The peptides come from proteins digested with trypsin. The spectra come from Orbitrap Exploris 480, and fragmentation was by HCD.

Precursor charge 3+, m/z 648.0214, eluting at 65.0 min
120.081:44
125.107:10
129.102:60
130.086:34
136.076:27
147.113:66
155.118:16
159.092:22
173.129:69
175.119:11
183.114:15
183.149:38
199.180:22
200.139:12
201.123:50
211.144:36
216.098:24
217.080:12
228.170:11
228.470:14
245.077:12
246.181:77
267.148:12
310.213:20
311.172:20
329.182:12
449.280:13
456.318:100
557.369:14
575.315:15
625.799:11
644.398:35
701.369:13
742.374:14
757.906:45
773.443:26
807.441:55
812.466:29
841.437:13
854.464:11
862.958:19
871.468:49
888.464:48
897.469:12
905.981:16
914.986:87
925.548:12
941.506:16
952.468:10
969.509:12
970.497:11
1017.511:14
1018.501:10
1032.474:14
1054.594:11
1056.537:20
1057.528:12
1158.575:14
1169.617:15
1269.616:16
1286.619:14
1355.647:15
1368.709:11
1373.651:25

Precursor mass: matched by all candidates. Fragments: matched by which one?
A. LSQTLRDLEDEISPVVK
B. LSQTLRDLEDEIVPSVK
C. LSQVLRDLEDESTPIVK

Option C, LSQVLRDLEDESTPIVK.

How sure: confident
Peak assignments: 456.318 is y4 | 914.986 is y16 2+ | 246.181 is y2 | 173.129 is a2 | 147.113 is y1 | 129.102 is y1-H2O | 807.441 is y14 2+ | 201.123 is b2 | 871.468 is y15 2+ | 888.464 is y8 | 757.906 is y13 2+ | 183.149 is int PI-CO | 211.144 is int PI | 644.398 is y6 | 130.086 is y1-NH3 | 812.466 is b7 | 773.443 is y7 | 216.098 is int SQ | 310.213 is int PIV | 311.172 is b3-H2O | 862.958 is y15-NH3 2+ | 905.981 is y16-H2O 2+ | 1169.617 is b10 | 183.114 is b2-H2O | 1017.511 is y9 | 557.369 is y5 | 701.369 is y12 2+ | 217.080 is int ES | 925.548 is b8 | 245.077 is int ED | 329.182 is b3 | 228.170 is y2-H2O | 1054.594 is b9